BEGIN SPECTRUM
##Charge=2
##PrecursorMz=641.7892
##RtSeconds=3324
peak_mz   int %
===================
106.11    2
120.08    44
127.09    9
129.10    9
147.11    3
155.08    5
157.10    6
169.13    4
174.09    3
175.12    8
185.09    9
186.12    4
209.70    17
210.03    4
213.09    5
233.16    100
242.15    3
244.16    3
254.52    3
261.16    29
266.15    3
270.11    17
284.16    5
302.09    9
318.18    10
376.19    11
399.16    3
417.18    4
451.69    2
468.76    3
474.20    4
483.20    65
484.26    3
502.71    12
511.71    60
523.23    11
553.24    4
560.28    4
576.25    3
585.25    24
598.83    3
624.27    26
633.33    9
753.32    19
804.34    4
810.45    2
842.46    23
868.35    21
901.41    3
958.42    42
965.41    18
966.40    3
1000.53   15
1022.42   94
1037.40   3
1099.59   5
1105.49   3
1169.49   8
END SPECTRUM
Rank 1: IFGPDETM[Oxidation]SNR
Certainty: 0.80
Other possibilities: LFGPDETM[Oxidation]SNR - 0.20
The I/L forms fit the peaks equally well.
Precursor neutral mass: 1281.564 Da
Peak annotations under the best match: {"a2": 233.16, "y9": 1022.42, "y8++": 483.20, "y9++": 511.71, "imm. F": 120.08, "y9-CH4SO": 958.42, "b2": 261.16, "y5": 624.27, "y10++": 585.25, "y7": 868.35, "y6": 753.32, "y8": 965.41, "int. GPD": 270.11, "y9-H2O++": 502.71, "y4": 523.23, "y3": 376.19, "b3": 318.18, "int. GP-CO": 127.09, "int. PD-CO": 185.09, "y10": 1169.49, "y1": 175.12, "int. GP": 155.08, "int. PD": 213.09, "y8-H2O++": 474.20, "y5-CH4SO": 560.28, "int. FGPD": 417.18, "y10-H2O++": 576.25, "y10-CH4SO": 1105.49}

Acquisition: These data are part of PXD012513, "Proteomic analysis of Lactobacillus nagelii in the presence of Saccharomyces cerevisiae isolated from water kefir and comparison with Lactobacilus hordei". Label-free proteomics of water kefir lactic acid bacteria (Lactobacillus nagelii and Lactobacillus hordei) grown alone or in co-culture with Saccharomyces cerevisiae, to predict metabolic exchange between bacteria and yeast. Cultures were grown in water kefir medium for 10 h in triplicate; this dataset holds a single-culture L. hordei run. Experimental condition: organism: Liquorilactobacillus hordei; strain: TMW 1.1822; material: whole culture cells; treatment: none (single culture); time: 10 hour; medium: water kefir medium. Proteolysis was carried out with trypsin. The mass spectrometer used was Q Exactive HF, with HCD as the fragmentation method.